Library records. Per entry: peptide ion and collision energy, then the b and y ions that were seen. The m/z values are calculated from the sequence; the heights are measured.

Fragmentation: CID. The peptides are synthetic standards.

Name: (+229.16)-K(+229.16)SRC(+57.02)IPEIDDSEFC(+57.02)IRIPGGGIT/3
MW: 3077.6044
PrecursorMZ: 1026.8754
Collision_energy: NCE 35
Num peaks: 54
385.7296 1 y8++
415.7843 6 b3++
442.2716 2 y9++
495.7996 1 b4++
501.2667 5 y6
522.2869 2 y10++
552.3416 5 b5++
587.4281 8 b1
600.8680 1 b6++
614.3508 2 y7
660.3425 1 y12++
665.3893 30 b7++
674.4601 3 b2
721.9313 10 b8++
761.3719 4 y14++
770.4519 12 y8
779.4448 39 b9++
818.8854 6 y15++
830.5612 2 b3
836.9583 100 b10++
875.4274 5 y16++
880.4743 6 b11++
883.5359 23 y9
939.9487 8 y17++
944.9956 15 b12++
988.4751 7 y18++
990.5919 32 b4
1018.5298 2 b13++
1043.5667 5 y10
1045.0172 3 y19++
1098.5452 6 b14++
1103.6759 7 b5
1125.0325 3 y20++
1155.0872 9 b15++
1190.6350 17 y11
1203.0830 6 y21++
1233.1377 5 b16++
1246.5990 6 y22++
1289.6797 9 b17++
1319.6776 4 y12
1329.7714 7 b7
1338.2061 5 b18++
1366.7168 2 b19++
1395.2275 3 b20++
1406.7097 38 y13
1423.7383 6 b21++
1442.8553 1 b8
1480.2804 3 b22++
1521.7366 20 y14
1557.8823 2 b9
1636.7635 3 y15
1672.9093 3 b10
1749.8477 3 y16
1975.9430 3 y18

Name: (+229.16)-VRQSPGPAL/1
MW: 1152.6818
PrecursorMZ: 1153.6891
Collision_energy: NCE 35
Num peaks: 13
329.2386 9 b1
357.2133 4 y4
454.2660 15 y5
485.3397 60 b2
541.2980 2 y6
613.3983 28 b3
669.3566 4 y7
700.4304 55 b4
797.4831 21 b5
825.4577 25 y8
854.5046 34 b6
951.5573 13 b7
1022.5944 100 b8

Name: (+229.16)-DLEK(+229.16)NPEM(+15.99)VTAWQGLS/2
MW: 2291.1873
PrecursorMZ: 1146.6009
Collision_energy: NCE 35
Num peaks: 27
345.1971 6 b1
404.2140 1 y4
458.2812 3 b2
587.3238 9 b3
590.2933 4 y5
716.3813 12 b8++
762.3781 6 y7
765.9155 13 b9++
816.4394 30 b10++
851.9579 67 b11++
853.4427 4 y13++
917.9640 1 y14++
944.5817 46 b4
974.5060 1 y15++
1009.0269 100 b13++
1037.5376 80 b14++
1058.6246 48 b5
1094.0796 83 b15++
1234.5773 9 y11
1284.7200 14 b7
1431.7554 6 b8
1530.8239 14 b9
1631.8715 7 b10
1702.9086 14 b11
1705.8781 3 y13
1888.9879 4 b12
1948.0048 4 y15

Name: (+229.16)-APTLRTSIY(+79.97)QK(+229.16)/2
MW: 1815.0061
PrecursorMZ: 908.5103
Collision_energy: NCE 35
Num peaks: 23
301.2073 5 b1
376.2757 7 y1
499.3078 2 b3
504.3343 2 y2
602.8181 3 y7++
612.3918 2 b4
709.8839 6 y9++
720.8761 3 b10++
747.3640 6 y3
758.4103 29 y10++
768.4929 5 b5
860.4481 100 y4
869.5406 38 b6
947.4800 8 y5
956.5726 3 b7
1048.5277 6 y6
1069.6567 5 b8
1204.6289 3 y7
1312.6864 2 b9
1317.7129 1 y8
1418.7606 2 y9
1440.7450 3 b10
1515.8134 5 y10

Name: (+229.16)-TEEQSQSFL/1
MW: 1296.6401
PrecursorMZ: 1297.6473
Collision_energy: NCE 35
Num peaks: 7
460.2605 19 b2
589.3031 36 b3
717.3616 52 b4
804.3937 35 b5
932.4523 94 b6
1019.4843 94 b7
1166.5527 100 b8

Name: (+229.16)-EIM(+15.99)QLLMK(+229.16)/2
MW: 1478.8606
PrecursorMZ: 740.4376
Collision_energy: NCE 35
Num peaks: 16
359.2128 36 b1
367.2458 1 y4++
376.2757 100 y1
472.2969 40 b2
507.3162 52 y2
561.3348 5 y7++
619.3323 52 b3
620.4003 78 y3
733.4844 17 y4
747.3909 8 b4
860.4749 33 b5
861.5429 33 y5
973.5590 27 b6
1008.5783 27 y6
1104.5995 39 b7
1121.6624 23 y7

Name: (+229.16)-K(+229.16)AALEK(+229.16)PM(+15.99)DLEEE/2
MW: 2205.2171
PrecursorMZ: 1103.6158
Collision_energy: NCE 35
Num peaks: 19
587.4281 17 b1
658.4652 9 b2
664.9471 28 b6++
713.4734 2 b7++
729.5023 9 b3
786.9911 4 b8++
842.5864 11 b4
844.5046 100 b9++
878.3448 15 y7
901.0467 19 b10++
965.5679 38 b11++
971.6290 42 b5
1030.0892 45 b12++
1235.6027 15 y8
1328.8868 42 b6
1364.6453 4 y9
1477.7294 4 y10
1548.7665 4 y11
1619.8036 8 y12

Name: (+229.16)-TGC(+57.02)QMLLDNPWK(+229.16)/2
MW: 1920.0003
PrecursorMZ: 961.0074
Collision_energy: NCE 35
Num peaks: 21
331.2179 2 b1
376.2757 20 y1
388.2393 2 b2
548.2700 4 b3
562.3550 10 y2
659.4078 42 y3
676.3286 13 b4
773.4507 99 y4
807.3691 19 b5
888.4777 16 y5
920.4531 23 b6
1001.5618 13 y6
1033.5372 17 b7
1114.6458 10 y7
1148.5641 100 b8
1245.6863 10 y8
1262.6071 28 b9
1359.6598 2 b10
1373.7449 1 y9
1545.7391 4 b11
1590.7970 3 y11